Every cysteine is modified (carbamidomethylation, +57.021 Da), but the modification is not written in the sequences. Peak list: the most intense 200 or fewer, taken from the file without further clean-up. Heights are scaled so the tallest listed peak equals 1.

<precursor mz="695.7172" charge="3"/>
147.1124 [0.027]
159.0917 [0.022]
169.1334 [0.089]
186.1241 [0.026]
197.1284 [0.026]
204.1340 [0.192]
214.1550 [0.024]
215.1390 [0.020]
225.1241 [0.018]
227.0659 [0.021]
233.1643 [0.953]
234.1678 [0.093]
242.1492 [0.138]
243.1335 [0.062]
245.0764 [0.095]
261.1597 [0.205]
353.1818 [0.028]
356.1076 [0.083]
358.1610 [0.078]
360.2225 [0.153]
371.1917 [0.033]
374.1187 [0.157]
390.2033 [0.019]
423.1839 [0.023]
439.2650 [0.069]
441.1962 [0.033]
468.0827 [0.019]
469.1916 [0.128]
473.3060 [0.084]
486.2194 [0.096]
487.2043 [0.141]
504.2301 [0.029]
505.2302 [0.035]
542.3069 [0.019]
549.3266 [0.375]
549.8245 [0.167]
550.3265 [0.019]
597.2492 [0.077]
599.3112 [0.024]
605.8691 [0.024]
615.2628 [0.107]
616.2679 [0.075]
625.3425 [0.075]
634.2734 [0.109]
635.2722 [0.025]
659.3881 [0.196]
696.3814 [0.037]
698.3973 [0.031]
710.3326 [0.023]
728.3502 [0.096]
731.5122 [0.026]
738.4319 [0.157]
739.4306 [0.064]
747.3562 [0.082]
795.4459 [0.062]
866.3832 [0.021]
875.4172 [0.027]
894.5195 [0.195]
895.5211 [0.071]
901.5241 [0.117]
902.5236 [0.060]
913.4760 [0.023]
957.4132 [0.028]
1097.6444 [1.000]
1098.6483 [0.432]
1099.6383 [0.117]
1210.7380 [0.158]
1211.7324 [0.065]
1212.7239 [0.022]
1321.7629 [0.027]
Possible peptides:
  FIEDELQIPVK(gg)WIGVGK [near certain]
Mods: a diglycine remnant of ubiquitin on K11; Calculated mass: 2084.1306 Da; Mass error: -0.4 ppm; Explained intensity: 84%; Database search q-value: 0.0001; Protein match: Adenylosuccinate synthetase isozyme 2 (Adss2, P46664); Stretches of unproven order: F1-I2, P9-V10, G14-V15
Assignments:
  147.1124 y1+
  204.1340 y2+
  360.2225 y4+
  473.3060 y5+
  659.3881 y6+
  901.5241 y7+
  1097.6444 y9+
  549.3266 y9++
  1210.7380 y10+
  605.8691 y10++
  261.1597 b2+
  390.2033 b3+
  505.2302 b4+
  634.2734 b5+
  747.3562 b6+
  875.4172 b7+
  186.1241 y2-H2O+
  1321.7629 y11-NH3+
  233.1643 a2+
  169.1334 int. PV-CO
  197.1284 int. PV
  214.1550 int. LQ-CO
  215.1390 int. IE-CO
  225.1241 int. IE-H2O
  227.0659 int. ED-H2O
  242.1492 int. LQ
  243.1335 int. IE
  245.0764 int. ED
  353.1818 int. ELQ-H2O
  356.1076 int. EDE-H2O
  358.1610 int. IED
  371.1917 int. ELQ
  374.1187 int. EDE
  439.2650 int. PVK(gg)
  486.2194 int. DELQ
  487.2043 int. IEDE
  542.3069 int. K(gg)WI
  625.3425 int. PVK(gg)W
  738.4319 int. PVK(gg)WI
  795.4459 int. PVK(gg)WIG
  159.0917 imm(W)
  234.1678 a2+ M+1
  549.8245 y9++ M+1
  550.3265 y9++ M+2
  635.2722 b5+ M+1
  739.4306 int. PVK(gg)WI M+1
  902.5236 y7+ M+1
  1098.6483 y9+ M+1
  1211.7324 y10+ M+1

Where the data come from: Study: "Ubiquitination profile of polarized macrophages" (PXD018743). Organism: Mus musculus. Experimental condition: material: macrophages; treatment: lipopolysaccharide; extract: K-ε-GG ubiquitin remnant peptide enrichment. The sample was digested using trypsin. Mass spectrometer: Q Exactive. Fragmentation method: HCD.